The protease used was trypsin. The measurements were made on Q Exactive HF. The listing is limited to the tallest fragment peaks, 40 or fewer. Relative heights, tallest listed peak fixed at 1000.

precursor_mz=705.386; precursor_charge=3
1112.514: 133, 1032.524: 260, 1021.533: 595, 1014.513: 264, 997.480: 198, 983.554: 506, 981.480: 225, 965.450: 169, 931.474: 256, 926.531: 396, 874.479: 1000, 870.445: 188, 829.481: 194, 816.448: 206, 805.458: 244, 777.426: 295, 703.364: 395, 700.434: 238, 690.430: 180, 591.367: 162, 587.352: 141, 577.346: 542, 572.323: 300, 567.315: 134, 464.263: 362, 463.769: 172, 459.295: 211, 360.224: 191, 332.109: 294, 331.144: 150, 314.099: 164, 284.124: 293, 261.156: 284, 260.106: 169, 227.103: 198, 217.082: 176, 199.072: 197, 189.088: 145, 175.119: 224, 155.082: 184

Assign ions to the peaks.
mz,ion
261.156,y(2) +NK
360.224,y(3) +V
459.295,y(4) +V
587.352,y(5) +Q
700.434,y(6) +L
829.481,y(7) +E
926.531,y(8) +P
463.769,y(8)^2
983.554,y(9) +G
572.323,b(5)
703.364,b(6) +M
816.448,b(7) +L
931.474,b(8) +D
1032.524,b(9) +T
1014.513,b(9)-H2O
284.124,int GPE
331.144,int C[+57.0215]AV
567.315,int PELQV

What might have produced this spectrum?
KLC[+57.0215]AVMLDTVGPELQVVNK
Estimated confidence: 0.99

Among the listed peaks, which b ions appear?
b5, b6, b7, b8 and b9.